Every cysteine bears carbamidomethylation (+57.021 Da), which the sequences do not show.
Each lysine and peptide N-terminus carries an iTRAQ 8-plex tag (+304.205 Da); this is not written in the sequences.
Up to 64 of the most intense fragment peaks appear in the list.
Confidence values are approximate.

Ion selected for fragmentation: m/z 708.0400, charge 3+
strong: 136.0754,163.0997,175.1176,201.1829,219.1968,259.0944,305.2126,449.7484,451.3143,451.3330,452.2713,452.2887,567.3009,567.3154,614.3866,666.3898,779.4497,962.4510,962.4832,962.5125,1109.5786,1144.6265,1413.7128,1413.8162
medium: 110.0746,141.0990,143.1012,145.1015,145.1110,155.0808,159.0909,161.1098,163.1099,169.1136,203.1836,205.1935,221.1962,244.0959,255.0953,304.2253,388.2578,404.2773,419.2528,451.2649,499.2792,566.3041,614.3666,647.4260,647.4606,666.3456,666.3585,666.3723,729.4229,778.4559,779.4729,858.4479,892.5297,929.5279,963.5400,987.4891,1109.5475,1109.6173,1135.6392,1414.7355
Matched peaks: 451.31 (y1 +K) | 614.39 (y2 +Y) | 729.42 (y3 +D) | 858.45 (y4 +E) | 987.49 (y5 +E) | 452.29 (b1 +F) | 567.30 (b2 +D) | 666.37 (b3 +V) | 779.45 (b4 +L) | 892.53 (b5 +I) | 1135.64 (b7 +NE) | 136.08 (Y immonium) | 305.21 (tag ion)
Top candidate: FDVLINEEEDYK (99%)
Modified residues: only the fixed ones
Precursor error: -5.2 ppm
Matched intensity: 26%
Bond coverage: 10 of 11
Precursor neutral mass: 2121.098 Da

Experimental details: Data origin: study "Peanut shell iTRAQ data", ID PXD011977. The analysed material came from Arachis hypogaea. Digestion protease: trypsin. The spectra were recorded on TripleTOF 5600.